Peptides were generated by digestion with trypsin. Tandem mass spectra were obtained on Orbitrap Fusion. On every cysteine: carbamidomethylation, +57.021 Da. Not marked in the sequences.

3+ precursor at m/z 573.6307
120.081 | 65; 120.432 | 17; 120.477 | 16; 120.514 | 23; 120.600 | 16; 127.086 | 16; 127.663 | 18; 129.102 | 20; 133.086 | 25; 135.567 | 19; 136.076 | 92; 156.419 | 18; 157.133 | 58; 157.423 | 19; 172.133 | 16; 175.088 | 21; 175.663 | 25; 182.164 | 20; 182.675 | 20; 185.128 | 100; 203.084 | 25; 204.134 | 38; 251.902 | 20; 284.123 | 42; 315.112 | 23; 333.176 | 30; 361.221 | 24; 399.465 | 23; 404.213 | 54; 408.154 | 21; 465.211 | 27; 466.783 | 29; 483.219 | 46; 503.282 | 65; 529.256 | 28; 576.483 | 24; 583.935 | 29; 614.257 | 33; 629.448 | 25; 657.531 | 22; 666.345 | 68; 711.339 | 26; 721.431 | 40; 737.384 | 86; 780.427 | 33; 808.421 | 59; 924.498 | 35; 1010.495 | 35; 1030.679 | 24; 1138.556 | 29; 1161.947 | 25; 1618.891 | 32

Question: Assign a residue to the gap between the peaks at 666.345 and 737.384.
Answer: It works out to 71.039, which fits alanine (A) (residue mass 71.037).

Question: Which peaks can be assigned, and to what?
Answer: 204.134 [y2 +GK], 333.176 [y3 +E], 404.213 [y4 +A], 503.282 [y5 +V], 666.345 [y6 +Y], 737.384 [y7 +A], 808.421 [y8 +A], 1010.495 [y10 +AM], 1138.556 [y12 +GA], 711.339 [y15^2 +PGE], 185.128 [b2 +AL], 780.427 [b9], 129.102 [y1-H2O], 157.133 [a2], 175.088 [int(AM-CO)], 203.084 [int(AM)], 284.123 [int(PGE)], 483.219 [int(PGEGAA)], 136.076 [immonium Y]

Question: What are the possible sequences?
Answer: ALLPGEGAAMAAYVAEGK (0.99)

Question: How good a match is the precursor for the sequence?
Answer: The theoretical value, m/z 573.6309, yields a relative error of -0.4 ppm.